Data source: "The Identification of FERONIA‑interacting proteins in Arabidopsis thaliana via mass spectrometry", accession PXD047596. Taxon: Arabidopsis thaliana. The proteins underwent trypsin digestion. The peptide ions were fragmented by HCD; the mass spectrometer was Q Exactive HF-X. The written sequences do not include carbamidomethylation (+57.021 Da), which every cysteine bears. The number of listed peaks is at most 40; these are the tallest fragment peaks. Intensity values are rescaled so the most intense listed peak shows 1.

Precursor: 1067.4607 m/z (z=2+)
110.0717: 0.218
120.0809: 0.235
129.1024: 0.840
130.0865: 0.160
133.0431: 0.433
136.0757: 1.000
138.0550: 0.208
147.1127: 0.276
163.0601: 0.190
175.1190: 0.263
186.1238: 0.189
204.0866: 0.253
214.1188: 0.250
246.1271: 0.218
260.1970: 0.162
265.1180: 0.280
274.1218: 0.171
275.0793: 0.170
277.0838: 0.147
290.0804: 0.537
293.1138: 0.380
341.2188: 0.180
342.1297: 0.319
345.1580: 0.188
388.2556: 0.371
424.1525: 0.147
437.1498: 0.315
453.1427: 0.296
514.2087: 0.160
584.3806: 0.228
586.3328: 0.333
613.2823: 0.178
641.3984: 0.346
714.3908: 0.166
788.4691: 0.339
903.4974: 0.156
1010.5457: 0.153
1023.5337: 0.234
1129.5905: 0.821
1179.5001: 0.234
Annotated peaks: y(1) at 147.1127 | y(2) at 260.1970 | y(4) at 388.2556 | y(6) at 584.3806 | y(7) at 641.3984 | y(8) at 788.4691 | y(9) at 903.4974 | y(11) at 1129.5905 | b(2) at 293.1138 | b(3) at 453.1427 | y(1)-H2O at 129.1024 | y(1)-NH3 at 130.0865 | a(2) at 265.1180 | int EM(ox) at 277.0838 | int EC at 290.0804 | int VGAI at 341.2188 | int PED at 342.1297 | int FEM(ox) at 424.1525 | int CEF at 437.1498 | imm(F) at 120.0809 | imm(C(cam)) at 133.0431 | imm(Y) at 136.0757
Suggested sequence: YECEFEM(ox)PEDFGPVGAIK, firm, 99%
Mods: oxidation on M7; Elemental formula: C95H136N20O32S2; Calculated monoisotopic mass: 2132.9071 Da; Mass error: -0.1 ppm; Backbone bonds with an ion: 10 of 17